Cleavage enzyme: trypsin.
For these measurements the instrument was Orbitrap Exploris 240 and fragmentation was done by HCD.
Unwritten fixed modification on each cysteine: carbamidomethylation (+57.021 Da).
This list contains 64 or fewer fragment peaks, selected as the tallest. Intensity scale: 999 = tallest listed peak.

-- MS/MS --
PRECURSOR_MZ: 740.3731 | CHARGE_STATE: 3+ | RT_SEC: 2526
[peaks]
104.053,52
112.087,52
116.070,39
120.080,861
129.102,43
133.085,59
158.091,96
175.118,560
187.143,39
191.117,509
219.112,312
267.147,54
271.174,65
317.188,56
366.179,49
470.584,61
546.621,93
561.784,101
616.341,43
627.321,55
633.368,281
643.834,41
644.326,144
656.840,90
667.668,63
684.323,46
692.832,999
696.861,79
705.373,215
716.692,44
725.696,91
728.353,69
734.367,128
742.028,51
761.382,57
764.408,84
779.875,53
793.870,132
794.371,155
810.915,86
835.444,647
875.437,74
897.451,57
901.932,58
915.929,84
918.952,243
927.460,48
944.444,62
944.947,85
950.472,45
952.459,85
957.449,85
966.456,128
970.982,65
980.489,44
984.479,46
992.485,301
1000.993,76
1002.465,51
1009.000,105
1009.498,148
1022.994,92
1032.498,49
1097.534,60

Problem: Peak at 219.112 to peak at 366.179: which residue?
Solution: Subtraction gives 147.067, which matches the residue mass of phenylalanine (F) (147.068).

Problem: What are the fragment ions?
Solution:
* 175.118 = y1 +R
* 633.368 = y5
* 317.188 = y5 2+
* 764.408 = y6 +M
* 835.444 = y7 +A
* 950.472 = y8 +D
* 1097.534 = y9 +F
* 627.321 = y10 2+ +R
* 705.373 = y11 2+ +R
* 927.460 = y15 2+
* 1000.993 = y16 2+ +F
* 667.668 = y16 3+
* 716.692 = y17 3+ +F
* 219.112 = b2 +AF
* 366.179 = b3 +F
* 966.456 = b8
* 561.784 = b9 2+ +R
* 692.832 = b11 2+ +FD
* 728.353 = b12 2+ +A
* 793.870 = b13 2+ +M
* 915.929 = b15 2+ +PF
* 1022.994 = b17 2+ +TL
* 158.091 = y1-NH3
* 271.174 = y2-NH3
* 616.341 = y5-NH3
* 696.861 = y11-NH3 2+
* 761.382 = y12-NH3 2+
* 810.915 = y13-NH3 2+
* 875.437 = y14-NH3 2+
* 918.952 = y15-NH3 2+
* 992.485 = y16-NH3 2+
* 684.323 = b11-NH3 2+
* 957.449 = b16-H2O 2+
* 191.117 = a2
* 734.367 = precursor-H2O 3+
* 104.053 = imm(M)
* 112.087 = imm(R-NH3)
* 120.080 = imm(F)
* 794.371 = b13 2+ iso1

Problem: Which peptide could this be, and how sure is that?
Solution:
- AFFSEVERRFDAMPFTLR (99%)